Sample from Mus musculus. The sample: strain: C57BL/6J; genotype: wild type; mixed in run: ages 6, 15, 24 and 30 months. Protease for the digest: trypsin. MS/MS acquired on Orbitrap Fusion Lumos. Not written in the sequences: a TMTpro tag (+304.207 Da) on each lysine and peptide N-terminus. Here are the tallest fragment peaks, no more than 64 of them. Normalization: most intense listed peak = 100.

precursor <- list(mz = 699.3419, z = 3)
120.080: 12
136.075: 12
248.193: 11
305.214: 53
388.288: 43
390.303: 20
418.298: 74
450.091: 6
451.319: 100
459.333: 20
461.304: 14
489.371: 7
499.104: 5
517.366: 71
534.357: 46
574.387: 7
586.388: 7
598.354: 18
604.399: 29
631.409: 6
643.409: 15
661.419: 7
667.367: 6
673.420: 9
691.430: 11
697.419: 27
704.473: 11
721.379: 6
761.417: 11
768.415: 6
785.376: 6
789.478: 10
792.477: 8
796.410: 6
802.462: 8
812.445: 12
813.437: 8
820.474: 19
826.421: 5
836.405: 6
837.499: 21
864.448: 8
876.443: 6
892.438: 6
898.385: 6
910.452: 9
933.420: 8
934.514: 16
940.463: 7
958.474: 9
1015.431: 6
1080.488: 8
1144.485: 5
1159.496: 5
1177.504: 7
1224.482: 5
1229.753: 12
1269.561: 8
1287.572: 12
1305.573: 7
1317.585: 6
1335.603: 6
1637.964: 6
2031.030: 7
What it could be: {"LVSSENFDDYM[Oxidation]K and an aluminium ion in place of three protons (+23.958 Da), position not fixed by the fragments": "probable"}
Protein: Fatty acid-binding protein, adipocyte (Fabp4, P04117)
Taxon: Mus musculus
Neutral mass: 2095.004 Da
Fragment ions: imm. F at 120.08; imm. Y at 136.08; whole tag at 305.21; a1 at 390.30; b1 at 418.30; y1 at 451.32; a2 at 489.37; b2 at 517.37; y2-CH4SO at 534.36; b3-H2O at 586.39; y2 at 598.35; b3 at 604.40; b4-H2O at 673.42; b4 at 691.43; y3-CH4SO at 697.42; y3 at 761.42; a5 at 792.48; b5-H2O at 802.46; y4-CH4SO at 812.45; b5 at 820.47; y4 at 876.44; b6 at 934.51; y5 at 1015.43; y6-H2O at 1144.49; b9-H2O at 1317.59; b9 at 1335.60